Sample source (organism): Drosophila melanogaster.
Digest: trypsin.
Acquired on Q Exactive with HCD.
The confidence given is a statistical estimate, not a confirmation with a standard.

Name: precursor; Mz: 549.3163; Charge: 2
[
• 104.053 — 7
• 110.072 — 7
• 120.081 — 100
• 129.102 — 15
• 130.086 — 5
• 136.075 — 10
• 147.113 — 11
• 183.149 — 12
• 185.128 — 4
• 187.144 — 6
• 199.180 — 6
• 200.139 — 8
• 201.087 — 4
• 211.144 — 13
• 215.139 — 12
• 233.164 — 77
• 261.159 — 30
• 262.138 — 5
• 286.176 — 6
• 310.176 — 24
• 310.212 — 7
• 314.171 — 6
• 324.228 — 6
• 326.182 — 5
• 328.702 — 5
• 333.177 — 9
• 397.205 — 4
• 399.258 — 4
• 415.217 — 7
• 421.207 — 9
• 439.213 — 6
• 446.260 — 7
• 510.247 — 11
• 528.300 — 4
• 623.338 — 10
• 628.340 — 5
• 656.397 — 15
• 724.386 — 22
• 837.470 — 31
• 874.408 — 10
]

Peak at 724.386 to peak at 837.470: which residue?
A residue mass of 113.084, that of leucine or isoleucine (L/I), matches the observed gap of 113.084.

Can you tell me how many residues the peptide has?
Length: 9 residues.

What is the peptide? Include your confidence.
FLLTLAEYK (prob. 0.99)

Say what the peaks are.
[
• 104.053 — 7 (none)
• 110.072 — 7 (none)
• 120.081 — 100 (imm. F)
• 129.102 — 15 (y1-H2O+)
• 130.086 — 5 (y1-NH3+)
• 136.075 — 10 (imm. Y)
• 147.113 — 11 (y1+)
• 183.149 — 12 (none)
• 185.128 — 4 (internal LA)
• 187.144 — 6 (internal LT-CO)
• 199.180 — 6 (none)
• 200.139 — 8 (none)
• 201.087 — 4 (internal AE)
• 211.144 — 13 (none)
• 215.139 — 12 (internal LT)
• 233.164 — 77 (a2+)
• 261.159 — 30 (b2+)
• 262.138 — 5 (none)
• 286.176 — 6 (internal TLA)
• 310.176 — 24 (y2+)
• 310.212 — 7 (none)
• 314.171 — 6 (internal LAE)
• 324.228 — 6 (none)
• 326.182 — 5 (none)
• 328.702 — 5 (none)
• 333.177 — 9 (none)
• 397.205 — 4 (none)
• 399.258 — 4 (internal LTLA)
• 415.217 — 7 (internal TLAE)
• 421.207 — 9 (y3-H2O+)
• 439.213 — 6 (y3+)
• 446.260 — 7 (none)
• 510.247 — 11 (none)
• 528.300 — 4 (none)
• 623.338 — 10 (y5+)
• 628.340 — 5 (none)
• 656.397 — 15 (none)
• 724.386 — 22 (y6+)
• 837.470 — 31 (y7+)
• 874.408 — 10 (none)
]

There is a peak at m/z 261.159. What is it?
The identity of the m/z 261.159 peak is b2+: the first 2 residues (FL), charge 1+.

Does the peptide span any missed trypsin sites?
Missed cleavages: none.

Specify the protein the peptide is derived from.
26S proteasome non-ATPase regulatory subunit 6 (Rpn7, Q9V3G7), residues 24 to 32.